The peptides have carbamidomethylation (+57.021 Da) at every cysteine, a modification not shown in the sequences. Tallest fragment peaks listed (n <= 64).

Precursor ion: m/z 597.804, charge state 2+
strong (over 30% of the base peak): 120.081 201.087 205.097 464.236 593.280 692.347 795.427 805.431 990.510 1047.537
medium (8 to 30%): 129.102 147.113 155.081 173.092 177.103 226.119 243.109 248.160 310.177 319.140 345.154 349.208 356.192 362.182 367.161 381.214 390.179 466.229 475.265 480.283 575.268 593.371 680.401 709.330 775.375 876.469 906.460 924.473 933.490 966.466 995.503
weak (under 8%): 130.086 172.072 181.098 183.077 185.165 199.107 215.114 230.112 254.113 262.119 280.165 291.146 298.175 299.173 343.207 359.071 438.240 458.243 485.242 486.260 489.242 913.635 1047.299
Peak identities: 147.11 y1, 248.16 y2, 349.21 y3, 464.24 y4, 593.28 y5, 692.35 y6, 805.43 y7, 876.47 y8, 933.49 y9, 990.51 y10, 1047.54 y11, 205.10 b2, 262.12 b3, 319.14 b4, 390.18 b5, 129.10 y1-18, 130.09 y1-17, 575.27 y5-18, 458.24 y9-18(2+), 177.10 a2, 291.15 a4, 362.18 a5, 172.07 internal GGG, 243.11 internal GGGA, 299.17 internal GGAI, 120.08 F immonium
Possible sequences:
  FGGGAIVEN[Deamidated]TTK | confident
Modified residues: deamidation on N9
Chemical formula: C52H83N13O19
Share of listed intensity explained: 62%
Backbone bonds with an ion: 11 of 11
Residues whose order the peaks leave open: none

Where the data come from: The study covers Spodoptera frugiperda and Trichoplusia ni. The sample: strain: High Five; material: cells; extract: tryptic peptides, high pH reversed-phase prefractionated; method: MaxQuant Andromeda peak list, HCD FTMS. Protein cleavage by trypsin. These are deconvoluted peaks, so an ion of higher charge, the precursor included, can appear at its 1+ m/z.